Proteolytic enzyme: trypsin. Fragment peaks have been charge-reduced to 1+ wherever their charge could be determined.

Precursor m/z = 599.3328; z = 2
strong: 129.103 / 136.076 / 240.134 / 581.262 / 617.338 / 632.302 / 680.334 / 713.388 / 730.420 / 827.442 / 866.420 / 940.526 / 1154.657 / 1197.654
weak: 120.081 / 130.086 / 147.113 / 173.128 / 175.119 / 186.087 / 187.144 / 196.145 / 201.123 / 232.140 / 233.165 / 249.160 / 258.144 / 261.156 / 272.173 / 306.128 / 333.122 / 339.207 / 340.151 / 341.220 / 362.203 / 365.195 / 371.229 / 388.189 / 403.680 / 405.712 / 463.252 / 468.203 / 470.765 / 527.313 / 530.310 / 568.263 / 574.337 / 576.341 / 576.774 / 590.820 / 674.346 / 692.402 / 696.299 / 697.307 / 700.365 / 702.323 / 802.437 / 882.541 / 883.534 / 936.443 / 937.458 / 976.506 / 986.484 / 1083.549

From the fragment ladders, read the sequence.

The precursor has m/z 599.3328 and charge 2+, which gives a neutral mass of 1196.651 Da.

y series, C-terminal residue first, counted from water plus a proton (19.018):
y1 147.113: +128.095 = K
y2 261.156: +114.043 = N
y3 362.203: +101.047 = T
y4 463.252: +101.049 = T
y5 576.341: +113.089 = L/I
y6 713.388: +137.047 = H
y7 827.442: +114.054 = N
y8 940.526: +113.084 = L/I
How far from the last y ion to MH+? 257.13 = maybe A + W, or E + K, or R + T; order not shown

b ions: N-terminus first, starting mass one proton (1.007):
b2 258.144: +257.137 = maybe E + K, or R + T; order not shown
b3 371.229: +113.085 = L/I

Sequence with mass gaps: <257.137>LNHLTTNK. L is written for L/I.

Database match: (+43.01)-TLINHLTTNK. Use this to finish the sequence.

257.137 Da is (+43.01)-TL, whose residues add up to 257.138.
Calculated mass 1196.651 Da; observed 1196.651 Da.

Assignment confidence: 90%
Assignments:
m/z 129.103: y1-H2O
m/z 130.086: y1-NH3
m/z 147.113: y1
m/z 240.134: b2-H2O
m/z 258.144: b2
m/z 261.156: y2
m/z 341.220: int(LIN)
m/z 362.203: y3
m/z 365.195: int(INH)
m/z 371.229: b3
m/z 405.712: y7-NH3 2+
m/z 463.252: y4
m/z 470.765: y8 2+
m/z 527.313: y9 2+
m/z 576.341: y5
m/z 590.820: precursor-NH3 2+
m/z 713.388: y6
m/z 827.442: y7
m/z 940.526: y8
m/z 1197.654: precursor